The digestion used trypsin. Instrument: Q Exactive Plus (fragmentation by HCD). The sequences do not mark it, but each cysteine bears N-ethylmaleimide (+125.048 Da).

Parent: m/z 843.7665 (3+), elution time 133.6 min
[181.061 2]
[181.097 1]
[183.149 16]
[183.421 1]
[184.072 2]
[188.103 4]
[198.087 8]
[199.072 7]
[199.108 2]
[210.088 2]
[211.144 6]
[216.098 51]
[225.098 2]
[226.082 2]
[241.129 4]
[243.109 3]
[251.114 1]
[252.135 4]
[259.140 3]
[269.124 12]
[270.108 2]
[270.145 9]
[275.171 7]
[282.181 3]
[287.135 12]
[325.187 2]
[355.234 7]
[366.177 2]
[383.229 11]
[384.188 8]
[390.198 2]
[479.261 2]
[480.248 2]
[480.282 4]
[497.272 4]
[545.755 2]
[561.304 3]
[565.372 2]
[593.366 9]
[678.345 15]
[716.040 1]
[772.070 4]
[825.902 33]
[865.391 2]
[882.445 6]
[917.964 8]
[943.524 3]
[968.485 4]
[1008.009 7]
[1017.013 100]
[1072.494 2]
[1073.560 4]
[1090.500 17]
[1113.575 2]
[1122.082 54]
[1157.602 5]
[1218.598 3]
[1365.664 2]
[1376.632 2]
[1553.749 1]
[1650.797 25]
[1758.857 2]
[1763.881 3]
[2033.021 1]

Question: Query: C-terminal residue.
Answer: Lysine, i.e. K.

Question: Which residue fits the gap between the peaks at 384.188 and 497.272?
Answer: The match is leucine or isoleucine (L/I): gap 113.084, residue mass 113.084.

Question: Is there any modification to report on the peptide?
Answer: No modification to report.

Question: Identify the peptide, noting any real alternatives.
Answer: {"NTAPIPTALPSTFKPQGTTSEDGAK": "firm, 99%"}

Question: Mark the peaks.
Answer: 275.17 y3, 390.20 y4, 865.39 y9, 1090.50 y11, 545.76 y11++, 1218.60 y12, 1365.66 y13, 1553.75 y15, 1650.80 y16, 825.90 y16++, 1763.88 y17, 882.45 y17++, 917.96 y18++, 968.49 y19++, 2033.02 y20, 1017.01 y20++, 1073.56 y21++, 1122.08 y22++, 1157.60 y23++, 772.07 y23+++, 216.10 b2, 287.14 b3, 384.19 b4, 497.27 b5, 1072.49 y11-H2O, 1008.01 y20-H2O++, 1113.58 y22-NH3++, 198.09 b2-H2O, 199.07 b2-NH3, 269.12 b3-H2O, 270.11 b3-NH3, 366.18 b4-H2O, 479.26 b5-H2O, 480.25 b5-NH3, 678.35 b7-NH3, 188.10 a2, 259.14 a3, 181.10 int PT-H2O, 183.15 int PI-CO, 199.11 int PT, 211.14 int PI, 252.14 int TAP-H2O, 270.15 int TAP, 282.18 int API, 383.23 int TAPI, 480.28 int PIPTA, 561.30 int PSTFK, 593.37 int PIPTAL